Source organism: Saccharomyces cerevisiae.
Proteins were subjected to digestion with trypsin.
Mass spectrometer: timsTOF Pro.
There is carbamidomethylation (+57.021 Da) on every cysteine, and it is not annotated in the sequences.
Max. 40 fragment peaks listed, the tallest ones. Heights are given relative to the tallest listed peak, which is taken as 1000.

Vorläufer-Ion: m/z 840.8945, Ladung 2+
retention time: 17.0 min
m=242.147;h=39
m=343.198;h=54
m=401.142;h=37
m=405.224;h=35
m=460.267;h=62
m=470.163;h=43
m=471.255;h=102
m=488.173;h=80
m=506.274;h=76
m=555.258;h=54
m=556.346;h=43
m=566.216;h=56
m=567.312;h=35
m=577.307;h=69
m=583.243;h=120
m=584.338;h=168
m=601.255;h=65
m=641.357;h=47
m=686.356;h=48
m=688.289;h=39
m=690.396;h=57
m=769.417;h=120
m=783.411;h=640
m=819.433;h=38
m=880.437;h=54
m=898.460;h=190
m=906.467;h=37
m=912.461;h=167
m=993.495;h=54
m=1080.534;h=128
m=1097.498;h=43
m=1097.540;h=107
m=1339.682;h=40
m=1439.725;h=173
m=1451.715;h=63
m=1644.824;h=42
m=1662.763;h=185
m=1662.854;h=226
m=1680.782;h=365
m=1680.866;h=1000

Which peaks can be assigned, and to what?
* 405.22 = y3 +VMR
* 506.27 = y4 +T
* 577.31 = y5 +A
* 690.40 = y6 +L
* 819.43 = y7 +E
* 906.47 = y8 +S
* 993.50 = y9 +S
* 1080.53 = y10 +S
* 1451.72 = y14
* 401.14 = b4
* 488.17 = b5 +S
* 601.26 = b6 +I
* 688.29 = b7 +S
* 470.16 = b5-18
* 583.24 = b6-18
* 1680.78 = precursor

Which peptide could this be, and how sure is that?
DNNGSISSSELATVMR
Chance of being right: 0.99

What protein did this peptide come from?
Calmodulin (CMD1, P06787), residues 23 to 38.

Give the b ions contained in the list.
b4, b5, b6 and b7.

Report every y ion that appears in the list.
y3, y4, y5, y6, y7, y8, y9, y10 and y14.

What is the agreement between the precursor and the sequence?
Using the theoretical m/z of 840.8965, one obtains an error of -2.4 ppm.